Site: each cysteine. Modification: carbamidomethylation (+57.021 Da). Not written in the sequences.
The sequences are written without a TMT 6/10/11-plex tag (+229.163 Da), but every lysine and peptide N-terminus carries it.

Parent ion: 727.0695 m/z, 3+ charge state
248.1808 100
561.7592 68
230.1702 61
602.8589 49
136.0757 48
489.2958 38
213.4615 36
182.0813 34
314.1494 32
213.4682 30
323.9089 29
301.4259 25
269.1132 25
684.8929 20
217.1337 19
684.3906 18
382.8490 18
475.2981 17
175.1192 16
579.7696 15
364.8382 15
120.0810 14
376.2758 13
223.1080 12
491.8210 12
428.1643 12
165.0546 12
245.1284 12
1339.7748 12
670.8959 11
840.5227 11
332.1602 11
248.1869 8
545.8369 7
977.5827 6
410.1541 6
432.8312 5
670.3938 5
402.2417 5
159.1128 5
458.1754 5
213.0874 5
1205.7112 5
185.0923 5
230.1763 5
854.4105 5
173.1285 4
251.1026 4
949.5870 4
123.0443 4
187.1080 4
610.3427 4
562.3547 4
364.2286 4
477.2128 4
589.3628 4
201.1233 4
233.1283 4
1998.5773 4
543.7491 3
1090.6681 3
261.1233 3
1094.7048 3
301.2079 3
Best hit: RVIQNHLNYPFSIVSY, fairly high
Formula: C99[13C]4H156N25[15N]O26; Calculated mass: 2178.1789 Da; Matched intensity: 39%; Cleavages seen: 7 of 15; Precursor neutral mass: 2178.187 Da; Peptide ends: one end was not made by the enzyme; Order taken from the database: R1-N5, P10-V14
Matched peaks: immonium F = 120.0810, immonium Y = 136.0757, y1 = 182.0813, intact tag = 230.1702, y2-H2O = 251.1026, y2 = 269.1132, int PFS-H2O = 314.1494, int PFS = 332.1602, b6 2+ = 489.2958, b7 2+ = 545.8369, b8 2+ = 602.8589, b9 2+ = 684.3906, b9 2+ M+1 = 684.8929, b5 = 840.5227, a6 = 949.5870, b6 = 977.5827, b7 = 1090.6681

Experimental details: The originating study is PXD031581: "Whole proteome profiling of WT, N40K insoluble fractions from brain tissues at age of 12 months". The origin of the sample is Mus musculus. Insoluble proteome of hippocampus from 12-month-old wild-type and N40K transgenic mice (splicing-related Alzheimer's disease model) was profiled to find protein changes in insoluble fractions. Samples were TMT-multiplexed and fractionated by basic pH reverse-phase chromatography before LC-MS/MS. Sample details: run type: fraction series; material: hippocampus; time: 12 months of age; extract: RIPA-insoluble fraction (8 M urea, 2% SDS); tmt mix: wild type and N40K transgenic; fraction: 29. The protein sample was treated with trypsin for digestion. Precursors were fragmented using HCD; instrument: Q Exactive HF.